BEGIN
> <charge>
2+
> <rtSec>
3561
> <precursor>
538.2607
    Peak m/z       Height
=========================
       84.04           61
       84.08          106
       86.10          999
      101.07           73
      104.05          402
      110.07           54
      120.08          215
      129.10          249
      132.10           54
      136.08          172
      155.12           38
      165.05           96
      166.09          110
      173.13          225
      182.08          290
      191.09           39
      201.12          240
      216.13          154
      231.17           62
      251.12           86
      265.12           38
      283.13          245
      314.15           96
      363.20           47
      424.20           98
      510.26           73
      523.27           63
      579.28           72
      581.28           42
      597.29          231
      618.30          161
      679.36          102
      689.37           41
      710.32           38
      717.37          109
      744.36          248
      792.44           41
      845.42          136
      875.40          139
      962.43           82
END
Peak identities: 166.09 = y1; 510.26 = y4; 597.29 = y5; 744.36 = y6; 875.40 = y7; 962.43 = y8; 201.12 = b2; 579.28 = y5-H2O; 314.15 = b3-H2O; 173.13 = a2; 216.13 = int SK; 363.20 = int FSK; 84.04 = imm. E-H2O; 84.08 = imm. K-NH3; 86.10 = imm. L/I; 104.05 = imm. M; 120.08 = imm. F
Ranking:
1. LSMFSKSEF [99%]
Modified residues: none | Explained intensity: 60% | Protein: Sorting nexin-2 (SNX2, O60749) | Protein's organism: Homo sapiens | Observed mass: 1074.507 Da

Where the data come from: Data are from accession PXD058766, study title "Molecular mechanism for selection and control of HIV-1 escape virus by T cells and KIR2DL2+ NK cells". The study covers Homo sapiens and Human immunodeficiency virus 1. The sample: strain: CD4.221-C*12:02; material: B lymphoblastoid cells; treatment: HIV-1 NL4-3 PolV472A infection; genotype: virus Pol V472A mutant; time: 3 days post infection; extract: HLA class I peptides (W6/32 immunoprecipitation); fraction: even fraction pool. The experiment did not involve protease digestion of the sample. The instrument in this experiment was Q Exactive HF.